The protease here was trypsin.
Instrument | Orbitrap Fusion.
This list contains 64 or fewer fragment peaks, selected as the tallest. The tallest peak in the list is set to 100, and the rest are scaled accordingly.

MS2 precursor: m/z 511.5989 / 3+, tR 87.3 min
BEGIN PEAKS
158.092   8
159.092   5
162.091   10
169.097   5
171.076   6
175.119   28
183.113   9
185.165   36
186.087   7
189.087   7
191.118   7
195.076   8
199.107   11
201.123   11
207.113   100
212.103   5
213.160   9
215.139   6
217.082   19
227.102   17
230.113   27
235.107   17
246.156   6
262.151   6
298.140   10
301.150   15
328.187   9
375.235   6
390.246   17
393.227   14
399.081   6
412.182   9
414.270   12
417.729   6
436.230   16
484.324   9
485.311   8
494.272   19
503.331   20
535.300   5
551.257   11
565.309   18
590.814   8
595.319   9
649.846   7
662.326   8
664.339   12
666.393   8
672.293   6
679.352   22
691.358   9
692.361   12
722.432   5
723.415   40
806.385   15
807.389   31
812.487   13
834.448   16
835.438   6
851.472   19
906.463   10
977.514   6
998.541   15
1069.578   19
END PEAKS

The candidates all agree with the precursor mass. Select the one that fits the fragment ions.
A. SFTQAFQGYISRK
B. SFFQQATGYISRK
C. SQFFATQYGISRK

A

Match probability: 99%
Fragment matches: y3 at 390.246 | y4 at 503.331 | y5 at 666.393 | y6 at 723.415 | y7 at 851.472 | y8 at 998.541 | y9 at 1069.578 | y11++ at 649.846 | b2 at 235.107 | y7-NH3 at 834.448 | y7-NH3++ at 417.729 | y10-NH3++ at 590.814 | a2 at 207.113 | internal TQA at 301.150